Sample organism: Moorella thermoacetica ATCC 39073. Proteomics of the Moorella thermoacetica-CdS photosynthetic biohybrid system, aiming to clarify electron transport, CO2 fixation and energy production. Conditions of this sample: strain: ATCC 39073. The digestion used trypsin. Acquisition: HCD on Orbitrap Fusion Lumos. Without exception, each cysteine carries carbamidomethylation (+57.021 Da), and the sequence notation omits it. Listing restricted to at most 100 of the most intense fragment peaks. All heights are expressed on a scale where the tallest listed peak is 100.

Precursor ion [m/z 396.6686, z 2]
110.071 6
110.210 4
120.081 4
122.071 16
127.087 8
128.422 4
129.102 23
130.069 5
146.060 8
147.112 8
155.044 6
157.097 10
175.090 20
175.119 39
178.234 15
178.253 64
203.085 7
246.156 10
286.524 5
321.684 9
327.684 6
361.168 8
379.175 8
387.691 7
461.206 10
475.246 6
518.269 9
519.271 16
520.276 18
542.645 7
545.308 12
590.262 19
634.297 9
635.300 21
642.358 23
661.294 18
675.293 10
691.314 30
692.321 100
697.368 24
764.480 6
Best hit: MAEGNDR
Confidence: 95%
Elemental formula: C29H49N11O13S; Theoretical neutral mass: 791.3232 Da; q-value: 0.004
Fragment assignments: 175.12 (y1), 175.09 (a2), 590.26 (y5), 661.29 (y6), 461.21 (y4), 203.09 (b2)